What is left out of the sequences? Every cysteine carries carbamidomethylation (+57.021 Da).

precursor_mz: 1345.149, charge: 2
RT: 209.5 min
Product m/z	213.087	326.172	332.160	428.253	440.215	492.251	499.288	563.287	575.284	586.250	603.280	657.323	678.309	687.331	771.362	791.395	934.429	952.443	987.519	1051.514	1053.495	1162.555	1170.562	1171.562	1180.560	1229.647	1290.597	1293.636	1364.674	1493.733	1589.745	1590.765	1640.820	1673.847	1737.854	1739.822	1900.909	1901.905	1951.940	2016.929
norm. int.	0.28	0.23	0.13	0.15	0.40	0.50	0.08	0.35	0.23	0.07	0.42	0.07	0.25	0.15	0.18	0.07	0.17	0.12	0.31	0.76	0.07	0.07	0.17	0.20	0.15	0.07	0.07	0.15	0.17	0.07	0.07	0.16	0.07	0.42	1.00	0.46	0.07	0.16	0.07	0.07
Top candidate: YSVPDLNYPFEALEPYIDAPTM[Oxidation]K
Estimated probability: 95%
PTMs: oxidation on M22
Calculated monoisotopic mass: 2688.2669 Da
Matched intensity: 81%
Peptide ends: one end was not made by the enzyme
Marked peaks: y4 (492.251) | y5 (563.287) | y6 (678.309) | y7 (791.395) | y9 (1051.514) | y10 (1180.560) | y11 (1293.636) | y12 (1364.674) | y13 (1493.733) | y14 (1640.820) | y15 (1737.854) | y16 (1900.909) | y20(2+) (1170.562) | b8 (952.443) | y4-CH4SO (428.253) | y5-CH4SO (499.288) | y9-CH4SO (987.519) | y10-H2O (1162.555) | y11-CH4SO (1229.647) | y15-CH4SO (1673.847) | b3-H2O (332.160) | b6-H2O (657.323) | b7-H2O (771.362) | b8-H2O (934.429) | internal-PD (213.087) | internal-PDL (326.172) | internal-PDLN (440.215) | internal-PDLNY (603.280) | y16 iso1 (1901.905)

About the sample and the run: The sample: organism: Thalassiosira pseudonana; strain: CCMP1335; material: whole cells; treatment: zinc added (no cobalt); time: log phase; medium: EDTA-buffered trace metal seawater medium. The digesting enzyme was trypsin. Which instrument? Q Exactive.